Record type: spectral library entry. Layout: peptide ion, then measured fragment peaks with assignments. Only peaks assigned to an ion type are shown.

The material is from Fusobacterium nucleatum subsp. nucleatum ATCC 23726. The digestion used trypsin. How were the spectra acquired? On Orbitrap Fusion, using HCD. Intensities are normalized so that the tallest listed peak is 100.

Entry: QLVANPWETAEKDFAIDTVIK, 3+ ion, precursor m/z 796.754
186.090 20 int AN
214.155 100 a(2)
224.141 46 b(2)-H2O
242.150 54 b(2)
256.146 29 int PW-CO
260.198 77 y(2)
284.139 43 int PW
324.195 71 b(3)-NH3
341.217 35 b(3)
395.230 22 b(4)-NH3
413.182 42 int PWE
460.314 49 y(4)
508.298 49 b(5)-H2O
575.338 34 y(5)
688.420 26 y(6)
725.904 20 y(13)^2+
759.454 33 y(7)
791.418 35 b(7)-H2O
906.537 30 y(8)
920.471 28 b(8)-H2O
921.452 22 b(8)-NH3
923.477 18 y(16)-NH3^2+
931.986 89 y(16)^2+
989.007 33 y(17)^2+
1003.532 21 y(9)-H2O
1021.551 60 y(9)
1024.511 30 y(18)^2+
1149.671 29 y(10)
1221.582 20 b(11)-H2O
1278.691 24 y(11)
1450.784 35 y(13)
1579.846 24 y(14)
Estimated confidence: confident, 99%

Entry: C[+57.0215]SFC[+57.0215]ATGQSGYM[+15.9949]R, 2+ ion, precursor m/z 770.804
133.043 39 a(1)
136.076 8 Imm-Y
175.119 23 y(1)
220.075 49 a(2)
230.060 31 b(2)-H2O
232.078 19 int C[+57.0215]A
248.070 51 b(2)
308.104 9 int FC[+57.0215]
322.152 10 y(2)
333.123 10 int C[+57.0215]AT
367.139 8 a(3)
377.129 76 b(3)-H2O
379.146 8 int FC[+57.0215]A
395.141 52 b(3)
478.238 15 y(4)-CH4SO
542.243 19 y(4)
565.275 29 y(5)-CH4SO
629.272 27 y(5)
750.359 66 y(7)-CH4SO
814.358 43 y(7)
851.402 100 y(8)-CH4SO
915.406 42 y(8)
922.440 91 y(9)-CH4SO
986.440 42 y(9)
1082.470 76 y(10)-CH4SO
1146.464 26 y(10)
1229.542 33 y(11)-CH4SO
Estimated confidence: confident, 99%

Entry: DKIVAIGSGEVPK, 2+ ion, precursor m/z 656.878
129.102 83 y(1)-H2O
147.113 21 y(1)
185.164 8 int IV-CO
213.159 11 int IV
226.118 75 b(2)-H2O
244.126 59 b(2)
244.168 98 y(2)
284.197 11 int IVA
329.218 18 a(3)
331.128 14 int GSGE
339.204 57 b(3)-H2O
343.230 22 y(3)
357.214 87 b(3)
456.284 29 b(4)
527.320 23 b(5)
529.290 13 y(5)
616.320 21 y(6)
640.401 15 b(6)
673.355 70 y(7)
786.437 50 y(8)
857.476 96 y(9)
956.542 100 y(10)
970.517 13 b(10)
1069.623 46 y(11)
Estimated confidence: confident, 99%